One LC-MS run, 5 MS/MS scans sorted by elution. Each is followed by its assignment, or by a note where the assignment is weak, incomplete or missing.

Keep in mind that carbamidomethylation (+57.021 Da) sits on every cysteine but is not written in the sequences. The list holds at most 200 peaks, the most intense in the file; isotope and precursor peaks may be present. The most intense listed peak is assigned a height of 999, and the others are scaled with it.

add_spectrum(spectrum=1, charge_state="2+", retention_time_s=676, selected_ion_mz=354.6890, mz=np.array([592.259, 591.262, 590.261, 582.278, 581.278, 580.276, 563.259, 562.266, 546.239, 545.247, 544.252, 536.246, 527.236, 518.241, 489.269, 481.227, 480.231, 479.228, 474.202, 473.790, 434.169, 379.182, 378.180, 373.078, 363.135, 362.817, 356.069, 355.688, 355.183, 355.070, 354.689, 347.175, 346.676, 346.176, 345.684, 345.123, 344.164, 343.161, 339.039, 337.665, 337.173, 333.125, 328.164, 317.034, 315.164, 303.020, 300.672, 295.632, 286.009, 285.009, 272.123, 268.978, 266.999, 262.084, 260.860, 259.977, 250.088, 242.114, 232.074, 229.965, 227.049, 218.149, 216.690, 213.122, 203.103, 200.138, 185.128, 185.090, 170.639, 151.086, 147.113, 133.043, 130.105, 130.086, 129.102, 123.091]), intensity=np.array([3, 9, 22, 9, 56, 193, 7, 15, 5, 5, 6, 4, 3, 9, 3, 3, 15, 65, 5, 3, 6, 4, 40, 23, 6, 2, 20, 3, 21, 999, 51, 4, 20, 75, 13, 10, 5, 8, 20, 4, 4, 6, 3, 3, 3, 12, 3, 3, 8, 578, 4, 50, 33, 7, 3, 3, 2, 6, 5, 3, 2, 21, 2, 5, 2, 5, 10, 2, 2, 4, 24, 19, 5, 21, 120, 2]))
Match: no confident match

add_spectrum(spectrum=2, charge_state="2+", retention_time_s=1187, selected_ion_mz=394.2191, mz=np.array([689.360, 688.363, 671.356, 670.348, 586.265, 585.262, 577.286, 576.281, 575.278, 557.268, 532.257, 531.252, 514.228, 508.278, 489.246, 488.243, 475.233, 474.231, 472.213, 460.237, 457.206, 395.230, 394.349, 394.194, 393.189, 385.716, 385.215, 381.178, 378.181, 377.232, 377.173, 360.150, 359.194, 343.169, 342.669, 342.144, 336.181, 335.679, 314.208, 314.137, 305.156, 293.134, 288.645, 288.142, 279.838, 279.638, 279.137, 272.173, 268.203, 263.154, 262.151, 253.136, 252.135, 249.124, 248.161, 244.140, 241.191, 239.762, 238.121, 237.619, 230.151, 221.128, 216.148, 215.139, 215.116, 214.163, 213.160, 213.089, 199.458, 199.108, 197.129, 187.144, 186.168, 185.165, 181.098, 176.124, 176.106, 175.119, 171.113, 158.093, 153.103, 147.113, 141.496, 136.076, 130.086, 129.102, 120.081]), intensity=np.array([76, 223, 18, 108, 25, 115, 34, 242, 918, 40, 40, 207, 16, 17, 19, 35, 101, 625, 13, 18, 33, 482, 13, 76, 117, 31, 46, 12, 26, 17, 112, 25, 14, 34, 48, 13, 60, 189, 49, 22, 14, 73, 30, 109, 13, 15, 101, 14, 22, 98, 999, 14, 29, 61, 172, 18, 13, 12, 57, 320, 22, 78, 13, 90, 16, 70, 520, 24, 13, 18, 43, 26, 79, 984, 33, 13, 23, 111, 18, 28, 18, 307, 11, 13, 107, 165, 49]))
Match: VLTPDSR (prob. 0.90)
Modifications: none | Protein's organism: Dicentrarchus labrax
Annotation: 175.119: y(1); 262.151: y(2); 474.231: y(4); 237.619: y(4)(2+); 575.278: y(5); 288.142: y(5)(2+); 688.363: y(6); 213.160: b(2); 314.208: b(3); 158.093: y(1)-17; 244.140: y(2)-18; 360.150: y(3)-17; 457.206: y(4)-17; 557.268: y(5)-18; 279.137: y(5)-18(2+); 670.348: y(6)-18; 335.679: y(6)-18(2+); 508.278: b(5)-18; 185.165: a(2); 385.215: p-18(2+); 171.113: internal TP-28; 181.098: internal TP-18; 187.144: internal LT-28; 197.129: internal LT-18; 199.108: internal TP; 213.089: internal PD; 215.139: internal LT; 314.137: internal TPD; 176.124: y(1) iso1; 186.168: a(2) iso1; 214.163: b(2) iso1; 238.121: y(4)(2+) iso1; 263.154: y(2) iso1; 279.638: y(5)-18(2+) iso1; 288.645: y(5)(2+) iso1; 336.181: y(6)-18(2+) iso1; 385.716: p-18(2+) iso1; 475.233: y(4) iso1; 576.281: y(5) iso1; 577.286: y(5) iso2; 671.356: y(6)-18 iso1; 689.360: y(6) iso1

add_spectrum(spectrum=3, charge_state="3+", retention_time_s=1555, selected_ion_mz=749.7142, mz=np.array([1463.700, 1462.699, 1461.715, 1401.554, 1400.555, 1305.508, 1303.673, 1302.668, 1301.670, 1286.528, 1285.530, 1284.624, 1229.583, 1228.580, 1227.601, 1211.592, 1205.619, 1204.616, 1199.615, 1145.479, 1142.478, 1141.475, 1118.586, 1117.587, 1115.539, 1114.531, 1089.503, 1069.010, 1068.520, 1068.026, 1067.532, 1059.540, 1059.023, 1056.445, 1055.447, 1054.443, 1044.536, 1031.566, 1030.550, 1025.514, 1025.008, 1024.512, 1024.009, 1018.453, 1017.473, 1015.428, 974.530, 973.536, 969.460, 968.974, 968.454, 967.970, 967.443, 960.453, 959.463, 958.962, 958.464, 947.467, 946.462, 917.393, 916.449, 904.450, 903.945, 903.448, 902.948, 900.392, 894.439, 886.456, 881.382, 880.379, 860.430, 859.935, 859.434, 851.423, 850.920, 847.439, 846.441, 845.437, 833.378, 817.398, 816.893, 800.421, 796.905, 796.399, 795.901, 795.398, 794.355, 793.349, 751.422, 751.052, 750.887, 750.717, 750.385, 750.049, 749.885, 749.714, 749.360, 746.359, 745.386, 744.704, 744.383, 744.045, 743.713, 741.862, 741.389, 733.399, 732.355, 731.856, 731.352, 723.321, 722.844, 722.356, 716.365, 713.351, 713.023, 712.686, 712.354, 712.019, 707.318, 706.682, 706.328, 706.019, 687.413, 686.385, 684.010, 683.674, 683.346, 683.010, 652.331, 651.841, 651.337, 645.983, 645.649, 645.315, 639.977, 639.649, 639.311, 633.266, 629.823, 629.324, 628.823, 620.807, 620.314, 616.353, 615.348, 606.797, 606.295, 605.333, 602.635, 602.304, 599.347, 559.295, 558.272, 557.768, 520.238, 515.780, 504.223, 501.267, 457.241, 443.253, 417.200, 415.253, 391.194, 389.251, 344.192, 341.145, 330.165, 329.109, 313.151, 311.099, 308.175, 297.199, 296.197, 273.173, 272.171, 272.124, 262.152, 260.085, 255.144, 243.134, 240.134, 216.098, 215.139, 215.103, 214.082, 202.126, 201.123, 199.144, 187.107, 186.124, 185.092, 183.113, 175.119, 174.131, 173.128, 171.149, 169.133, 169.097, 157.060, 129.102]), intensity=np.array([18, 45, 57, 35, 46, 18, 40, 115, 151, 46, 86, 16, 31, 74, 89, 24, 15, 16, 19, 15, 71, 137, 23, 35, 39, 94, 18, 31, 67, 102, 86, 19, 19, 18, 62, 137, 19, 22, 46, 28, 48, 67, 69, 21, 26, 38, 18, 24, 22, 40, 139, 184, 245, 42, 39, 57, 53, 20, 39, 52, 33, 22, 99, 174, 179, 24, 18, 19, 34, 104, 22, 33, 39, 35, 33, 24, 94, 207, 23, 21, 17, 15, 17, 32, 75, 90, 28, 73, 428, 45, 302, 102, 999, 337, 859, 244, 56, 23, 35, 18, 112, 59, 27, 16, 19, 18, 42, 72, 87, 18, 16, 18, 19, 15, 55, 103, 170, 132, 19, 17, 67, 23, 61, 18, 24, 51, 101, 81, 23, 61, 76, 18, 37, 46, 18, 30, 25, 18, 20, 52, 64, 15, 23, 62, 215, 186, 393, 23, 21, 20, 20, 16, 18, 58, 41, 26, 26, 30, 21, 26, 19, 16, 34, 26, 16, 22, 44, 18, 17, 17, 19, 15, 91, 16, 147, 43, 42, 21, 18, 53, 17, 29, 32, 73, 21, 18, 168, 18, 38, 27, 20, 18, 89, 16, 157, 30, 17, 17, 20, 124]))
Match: unknown
Seems to contain ions of: VDGSSSSSSWEESR, 2+, precursor 750.32. Ions: 175.119: y(1); 215.103: b(2); 262.152: y(2); 272.124: b(3); 391.194: y(3); 520.238: y(4); 793.349: y(6); 880.379: y(7); 1054.443: y(9); 1141.475: y(10); 1285.530: y(12); 1400.555: y(13)

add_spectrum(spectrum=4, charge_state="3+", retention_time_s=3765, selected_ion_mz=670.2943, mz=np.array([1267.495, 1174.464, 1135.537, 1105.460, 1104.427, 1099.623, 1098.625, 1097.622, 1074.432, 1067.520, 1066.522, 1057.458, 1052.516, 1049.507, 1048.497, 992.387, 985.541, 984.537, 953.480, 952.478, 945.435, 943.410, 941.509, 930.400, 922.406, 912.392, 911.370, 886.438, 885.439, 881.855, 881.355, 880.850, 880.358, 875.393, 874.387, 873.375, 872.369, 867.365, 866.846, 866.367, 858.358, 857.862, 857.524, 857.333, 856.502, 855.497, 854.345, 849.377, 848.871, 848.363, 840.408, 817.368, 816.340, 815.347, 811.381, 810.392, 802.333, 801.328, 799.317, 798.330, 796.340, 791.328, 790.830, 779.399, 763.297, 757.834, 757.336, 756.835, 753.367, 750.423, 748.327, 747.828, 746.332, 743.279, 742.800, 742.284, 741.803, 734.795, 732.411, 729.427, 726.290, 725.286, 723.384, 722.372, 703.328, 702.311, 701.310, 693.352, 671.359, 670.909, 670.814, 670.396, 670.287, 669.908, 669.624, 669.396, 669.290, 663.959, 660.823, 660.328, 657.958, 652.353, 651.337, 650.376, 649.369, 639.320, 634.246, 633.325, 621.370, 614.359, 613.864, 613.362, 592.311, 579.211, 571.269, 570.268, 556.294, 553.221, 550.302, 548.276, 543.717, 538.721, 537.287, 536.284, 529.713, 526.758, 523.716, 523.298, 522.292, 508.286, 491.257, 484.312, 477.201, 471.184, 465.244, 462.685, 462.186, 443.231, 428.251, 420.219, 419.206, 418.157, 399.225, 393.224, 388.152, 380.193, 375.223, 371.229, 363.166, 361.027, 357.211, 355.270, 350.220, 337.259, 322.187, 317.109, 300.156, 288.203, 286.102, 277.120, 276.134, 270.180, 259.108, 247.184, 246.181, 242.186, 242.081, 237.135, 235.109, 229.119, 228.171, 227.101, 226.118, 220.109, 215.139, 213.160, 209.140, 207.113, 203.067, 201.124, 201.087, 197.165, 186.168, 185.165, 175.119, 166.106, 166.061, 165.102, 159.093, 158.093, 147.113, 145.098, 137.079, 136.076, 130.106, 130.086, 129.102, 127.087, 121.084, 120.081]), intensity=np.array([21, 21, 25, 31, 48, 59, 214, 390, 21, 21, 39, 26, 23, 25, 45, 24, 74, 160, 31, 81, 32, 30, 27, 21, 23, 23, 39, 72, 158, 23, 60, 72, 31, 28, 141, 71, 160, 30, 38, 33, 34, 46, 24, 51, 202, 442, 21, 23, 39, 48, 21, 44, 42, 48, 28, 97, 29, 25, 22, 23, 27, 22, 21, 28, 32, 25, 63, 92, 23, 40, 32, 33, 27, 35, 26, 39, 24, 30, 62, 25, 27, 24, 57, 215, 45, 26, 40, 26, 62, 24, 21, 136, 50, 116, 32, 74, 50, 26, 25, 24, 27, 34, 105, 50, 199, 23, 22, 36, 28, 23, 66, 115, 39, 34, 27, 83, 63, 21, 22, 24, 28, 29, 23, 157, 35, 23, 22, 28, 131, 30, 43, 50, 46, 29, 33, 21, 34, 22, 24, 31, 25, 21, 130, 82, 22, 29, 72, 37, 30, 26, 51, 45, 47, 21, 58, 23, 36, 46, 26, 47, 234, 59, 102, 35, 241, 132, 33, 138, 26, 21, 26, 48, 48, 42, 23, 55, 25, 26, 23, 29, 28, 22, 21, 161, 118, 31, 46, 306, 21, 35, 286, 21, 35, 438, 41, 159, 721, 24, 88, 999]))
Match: none found
Seems to contain ions of: VHLDAITSDNAGNM[+15.9949]YAFR, 3+, precursor 670.98. Ions: 175.119: y(1); 237.135: b(2); 322.187: y(2); 350.220: b(3); 393.224: y(3); 465.244: b(4); 536.284: b(5); 649.369: b(6); 703.328: y(5); 817.368: y(6); 874.387: y(7); 952.478: b(9); 1066.522: b(10)

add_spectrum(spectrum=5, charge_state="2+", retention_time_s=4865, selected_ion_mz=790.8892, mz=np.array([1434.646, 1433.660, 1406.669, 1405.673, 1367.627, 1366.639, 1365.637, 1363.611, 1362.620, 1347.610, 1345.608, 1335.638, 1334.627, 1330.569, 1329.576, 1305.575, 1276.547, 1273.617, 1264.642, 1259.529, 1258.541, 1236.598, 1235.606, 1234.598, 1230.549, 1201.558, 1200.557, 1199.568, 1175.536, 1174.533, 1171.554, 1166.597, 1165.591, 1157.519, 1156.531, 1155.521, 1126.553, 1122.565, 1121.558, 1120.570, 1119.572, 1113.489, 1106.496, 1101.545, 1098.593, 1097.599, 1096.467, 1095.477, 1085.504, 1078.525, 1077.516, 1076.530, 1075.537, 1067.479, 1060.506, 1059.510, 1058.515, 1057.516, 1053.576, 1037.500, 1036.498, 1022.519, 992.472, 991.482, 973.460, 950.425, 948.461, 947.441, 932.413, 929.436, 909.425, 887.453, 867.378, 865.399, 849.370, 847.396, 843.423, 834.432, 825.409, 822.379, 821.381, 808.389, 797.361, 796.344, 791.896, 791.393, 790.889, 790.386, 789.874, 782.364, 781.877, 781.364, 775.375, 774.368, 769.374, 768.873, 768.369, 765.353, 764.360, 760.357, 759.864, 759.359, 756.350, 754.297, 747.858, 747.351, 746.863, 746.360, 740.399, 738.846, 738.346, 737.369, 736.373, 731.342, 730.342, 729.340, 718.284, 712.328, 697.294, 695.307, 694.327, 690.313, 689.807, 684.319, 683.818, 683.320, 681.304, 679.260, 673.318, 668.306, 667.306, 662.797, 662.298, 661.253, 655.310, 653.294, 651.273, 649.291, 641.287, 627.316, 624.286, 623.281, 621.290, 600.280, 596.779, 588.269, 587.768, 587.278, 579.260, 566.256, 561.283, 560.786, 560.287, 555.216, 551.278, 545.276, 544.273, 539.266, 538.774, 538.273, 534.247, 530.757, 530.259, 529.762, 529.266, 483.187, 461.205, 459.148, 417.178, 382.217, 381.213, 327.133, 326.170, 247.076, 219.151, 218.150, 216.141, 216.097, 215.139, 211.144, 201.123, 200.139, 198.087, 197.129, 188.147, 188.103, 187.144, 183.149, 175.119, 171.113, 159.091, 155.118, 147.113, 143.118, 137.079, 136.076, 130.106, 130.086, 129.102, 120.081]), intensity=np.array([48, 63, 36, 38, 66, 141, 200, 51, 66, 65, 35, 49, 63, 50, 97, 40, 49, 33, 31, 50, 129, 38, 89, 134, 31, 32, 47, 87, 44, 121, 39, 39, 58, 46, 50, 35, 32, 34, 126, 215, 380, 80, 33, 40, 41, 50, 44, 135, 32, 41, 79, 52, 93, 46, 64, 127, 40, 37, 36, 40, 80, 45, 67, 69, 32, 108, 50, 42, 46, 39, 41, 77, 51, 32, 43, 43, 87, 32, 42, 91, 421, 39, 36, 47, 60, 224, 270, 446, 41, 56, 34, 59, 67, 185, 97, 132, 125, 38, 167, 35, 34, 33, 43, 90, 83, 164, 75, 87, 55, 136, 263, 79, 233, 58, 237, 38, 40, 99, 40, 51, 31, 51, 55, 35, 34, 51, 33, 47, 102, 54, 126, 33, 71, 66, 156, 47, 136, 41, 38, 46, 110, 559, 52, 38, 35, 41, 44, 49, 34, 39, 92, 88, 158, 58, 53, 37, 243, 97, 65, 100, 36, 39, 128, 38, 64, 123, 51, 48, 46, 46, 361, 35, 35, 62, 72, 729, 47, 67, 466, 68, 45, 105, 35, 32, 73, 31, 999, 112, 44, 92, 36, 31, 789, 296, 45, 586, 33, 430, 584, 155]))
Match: no peptide assigned

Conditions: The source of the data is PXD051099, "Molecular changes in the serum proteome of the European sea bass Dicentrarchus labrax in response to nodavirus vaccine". Sampled organism(s): Dicentrarchus labrax. The study characterises the serum proteome of European sea bass by shotgun proteomics and compares serum from fish vaccinated against red-spotted grouper nervous necrosis nodavirus (RGNNV) with serum from unvaccinated fish. The sample: material: blood serum. Protein cleavage by trypsin. Tandem mass spectra were obtained on Orbitrap Exploris 480.